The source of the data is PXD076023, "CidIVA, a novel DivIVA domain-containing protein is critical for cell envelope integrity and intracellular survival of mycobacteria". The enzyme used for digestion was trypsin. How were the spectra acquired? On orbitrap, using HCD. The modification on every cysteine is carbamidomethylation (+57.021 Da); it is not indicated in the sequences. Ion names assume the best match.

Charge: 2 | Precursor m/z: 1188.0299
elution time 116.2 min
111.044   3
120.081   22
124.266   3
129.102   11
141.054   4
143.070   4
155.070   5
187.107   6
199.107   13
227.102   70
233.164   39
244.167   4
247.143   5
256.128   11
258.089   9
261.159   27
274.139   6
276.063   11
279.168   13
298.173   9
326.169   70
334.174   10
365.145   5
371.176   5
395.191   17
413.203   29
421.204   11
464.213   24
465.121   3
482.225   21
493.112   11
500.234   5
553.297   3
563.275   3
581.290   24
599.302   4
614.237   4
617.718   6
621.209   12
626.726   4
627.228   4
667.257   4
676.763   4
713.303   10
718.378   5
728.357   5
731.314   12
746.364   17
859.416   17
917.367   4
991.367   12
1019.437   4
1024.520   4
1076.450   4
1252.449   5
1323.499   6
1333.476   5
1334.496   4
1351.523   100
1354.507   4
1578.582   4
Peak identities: 279.168 is y2 +IF, 1024.520 is y9, 276.063 is b2 +DC, 493.112 is b4 +GC, 621.209 is b5 +K, 991.367 is b8 +PCI, 1252.449 is b10 +CT, 626.726 is b10^2, 1351.523 is b11 +V, 261.159 is y2-18, 617.718 is b10-18^2, 1334.496 is b11-17, 667.257 is b11-18^2, 917.367 is b16-17^2, 465.121 is a4, 256.128 is int(VSS-18), 274.139 is int(VSS), 298.173 is int(TVP), 326.169 is int(VPE), 334.174 is int(SVF), 413.203 is int(PEVS), 421.204 is int(SSVF), 500.234 is int(PEVSS), 599.302 is int(PEVSSV), 731.314 is int(PCICTV), 120.081 is immonium F, 627.228 is b10^2 13C
Candidate peptides:
1) DCGCKPCICTVPEVSSVFIF, probability 90%
Bond coverage: 7 of 19
Specificity: one end was not made by the enzyme
Residues whose order the peaks leave open: D1-C2, G3-C4, P6-I8, C9-T10, P12-F18, I19-F20